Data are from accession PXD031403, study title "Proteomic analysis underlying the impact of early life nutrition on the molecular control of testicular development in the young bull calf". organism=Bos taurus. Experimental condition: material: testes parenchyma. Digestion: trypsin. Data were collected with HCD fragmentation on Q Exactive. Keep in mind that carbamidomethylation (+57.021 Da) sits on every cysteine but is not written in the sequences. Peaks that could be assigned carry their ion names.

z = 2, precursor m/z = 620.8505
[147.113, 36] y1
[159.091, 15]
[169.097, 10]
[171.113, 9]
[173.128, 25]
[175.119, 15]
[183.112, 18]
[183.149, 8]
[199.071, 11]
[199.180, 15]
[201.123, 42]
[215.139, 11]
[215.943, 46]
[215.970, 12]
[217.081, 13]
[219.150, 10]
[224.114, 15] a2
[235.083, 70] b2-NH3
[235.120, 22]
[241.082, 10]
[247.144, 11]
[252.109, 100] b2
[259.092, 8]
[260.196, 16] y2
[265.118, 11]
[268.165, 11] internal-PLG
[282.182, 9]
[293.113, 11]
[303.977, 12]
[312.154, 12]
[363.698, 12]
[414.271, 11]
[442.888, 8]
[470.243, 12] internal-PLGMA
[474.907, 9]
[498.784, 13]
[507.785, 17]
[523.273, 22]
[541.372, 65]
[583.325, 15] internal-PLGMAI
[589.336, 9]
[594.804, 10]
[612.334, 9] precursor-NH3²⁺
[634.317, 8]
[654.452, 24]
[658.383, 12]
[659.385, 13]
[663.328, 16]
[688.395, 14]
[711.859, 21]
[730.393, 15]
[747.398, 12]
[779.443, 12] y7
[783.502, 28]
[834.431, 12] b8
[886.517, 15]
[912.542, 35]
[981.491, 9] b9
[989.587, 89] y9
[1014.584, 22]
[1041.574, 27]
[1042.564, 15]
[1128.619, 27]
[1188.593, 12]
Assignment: NHPLGMAIFLK (98%)
Calculated mass: 1239.6798 Da
Matched intensity: 32%
Bonds covered: 5 of 10
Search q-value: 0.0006
Observed mass: 1239.686 Da